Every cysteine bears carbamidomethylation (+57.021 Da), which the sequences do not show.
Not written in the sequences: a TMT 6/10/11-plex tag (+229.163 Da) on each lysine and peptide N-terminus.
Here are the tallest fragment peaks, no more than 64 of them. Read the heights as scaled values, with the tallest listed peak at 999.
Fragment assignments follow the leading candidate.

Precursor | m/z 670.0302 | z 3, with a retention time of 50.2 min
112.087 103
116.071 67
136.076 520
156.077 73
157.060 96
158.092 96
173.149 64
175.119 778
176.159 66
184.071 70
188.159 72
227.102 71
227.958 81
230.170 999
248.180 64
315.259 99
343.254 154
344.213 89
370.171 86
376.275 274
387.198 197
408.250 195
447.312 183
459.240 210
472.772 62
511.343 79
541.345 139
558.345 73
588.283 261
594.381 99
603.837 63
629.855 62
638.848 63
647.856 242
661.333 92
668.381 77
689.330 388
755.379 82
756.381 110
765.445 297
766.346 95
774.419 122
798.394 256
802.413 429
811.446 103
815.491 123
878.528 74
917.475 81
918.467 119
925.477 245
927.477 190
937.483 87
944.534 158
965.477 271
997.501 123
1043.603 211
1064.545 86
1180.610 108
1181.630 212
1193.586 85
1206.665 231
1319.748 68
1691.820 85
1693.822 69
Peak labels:
mz,ion
230.170,whole tag
175.119,y1
136.076,immonium Y
802.413,b5
689.330,b4
965.477,b6
588.283,b3
1206.665,y8
1043.603,y7
459.240,b2
387.198,y3
408.250,y5++
944.534,y6
815.491,y5
774.419,a5
811.446,b10++
112.087,immonium R-NH3
158.092,y1-NH3
661.333,a4
344.213,b1
937.483,a6
1064.545,b7
370.171,y3-NH3
1193.586,b8
558.345,internal-EAK
1319.748,y9
603.837,y8++
472.772,y6++
Match: NDETLYVEAKPDR
Confidence in the match: high, 99%
Modifications: only the fixed ones
Formula: C82[13C]8H144N20[15N]2O29
Mass error: +0.5 ppm
Bond coverage: 10 of 12
Protein: Actin-related protein 2/3 complex subunit 2 (Arpc2, Q9VIM5)
Organism: Drosophila melanogaster
Measured neutral mass: 2007.069 Da

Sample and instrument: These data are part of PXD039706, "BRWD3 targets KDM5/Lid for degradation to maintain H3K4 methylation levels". Organism of origin: Drosophila melanogaster. Recorded for this sample: material: embryos; time: 18-24 h after egg laying; extract: anti-HA immunoprecipitation; mixed conditions: BRWD3-HA IP and Oregon-R control IP, 3 replicates each. The proteins underwent trypsin digestion. Fragmentation: HCD; instrument: Orbitrap Fusion.